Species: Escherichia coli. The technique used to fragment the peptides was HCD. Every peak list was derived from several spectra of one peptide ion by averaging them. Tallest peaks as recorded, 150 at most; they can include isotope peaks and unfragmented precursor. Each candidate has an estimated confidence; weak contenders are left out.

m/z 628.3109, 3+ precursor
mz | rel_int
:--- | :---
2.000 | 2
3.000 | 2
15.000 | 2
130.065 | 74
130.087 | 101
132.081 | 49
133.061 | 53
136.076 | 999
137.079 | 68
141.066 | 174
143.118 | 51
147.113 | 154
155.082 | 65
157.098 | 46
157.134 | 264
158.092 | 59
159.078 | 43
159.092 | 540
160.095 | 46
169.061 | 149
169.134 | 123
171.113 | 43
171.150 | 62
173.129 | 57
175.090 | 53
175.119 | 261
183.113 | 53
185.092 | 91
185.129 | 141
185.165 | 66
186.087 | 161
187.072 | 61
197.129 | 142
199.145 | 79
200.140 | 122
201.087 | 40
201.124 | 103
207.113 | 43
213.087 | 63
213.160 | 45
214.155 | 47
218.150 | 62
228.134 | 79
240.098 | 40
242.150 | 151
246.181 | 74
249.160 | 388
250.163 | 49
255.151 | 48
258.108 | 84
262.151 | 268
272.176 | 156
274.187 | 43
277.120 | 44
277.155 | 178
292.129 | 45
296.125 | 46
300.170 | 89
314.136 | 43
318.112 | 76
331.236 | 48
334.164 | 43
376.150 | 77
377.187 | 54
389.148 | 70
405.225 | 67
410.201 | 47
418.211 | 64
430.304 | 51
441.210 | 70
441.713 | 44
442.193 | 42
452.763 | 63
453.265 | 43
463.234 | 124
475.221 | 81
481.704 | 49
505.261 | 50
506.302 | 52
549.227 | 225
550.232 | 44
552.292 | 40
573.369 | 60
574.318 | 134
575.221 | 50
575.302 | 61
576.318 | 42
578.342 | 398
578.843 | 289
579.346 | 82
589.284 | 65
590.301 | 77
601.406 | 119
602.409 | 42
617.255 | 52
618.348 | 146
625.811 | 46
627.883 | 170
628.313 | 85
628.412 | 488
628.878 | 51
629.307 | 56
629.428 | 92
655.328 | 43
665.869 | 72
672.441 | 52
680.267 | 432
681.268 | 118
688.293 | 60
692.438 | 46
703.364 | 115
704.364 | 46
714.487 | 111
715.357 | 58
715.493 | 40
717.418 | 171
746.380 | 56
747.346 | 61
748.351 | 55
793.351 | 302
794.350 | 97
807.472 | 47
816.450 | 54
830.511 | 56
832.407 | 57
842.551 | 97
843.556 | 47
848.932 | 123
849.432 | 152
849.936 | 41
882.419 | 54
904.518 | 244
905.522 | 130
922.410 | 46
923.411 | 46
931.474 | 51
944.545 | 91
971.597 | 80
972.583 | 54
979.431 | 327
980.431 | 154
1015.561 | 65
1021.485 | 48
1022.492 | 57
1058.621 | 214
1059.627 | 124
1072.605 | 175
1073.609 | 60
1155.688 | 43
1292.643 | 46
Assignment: AN(deam)PGIHFDVDLEAQEVK - highly likely
Protein: 3-isopropylmalate dehydratase small subunit (leuD, P30126)
Location: 138-154
Organism: Escherichia coli
What each peak is:
  147.113 y1
  246.181 y2
  574.318 y5
  703.364 y6
  816.450 y7
  931.474 y8
  1292.643 y11
  715.357 y12++
  848.932 y15++
  187.072 b2
  130.087 y1-NH3
  169.061 b2-H2O
  159.078 a2
  628.313 prec+++
  704.364 y6 isotope
  849.432 y15++ isotope
  849.936 y15++ 2nd isotope
Probably co-isolated: MADAIDAYQPDYVVLAK, 3+, precursor 628.31. Ions: y2 218.150, b3 318.112, y3 331.236, b4 389.148, y4 430.304, b6 617.255, b7 688.293, y6 692.438, y7 807.472, y8 904.518, b9 979.431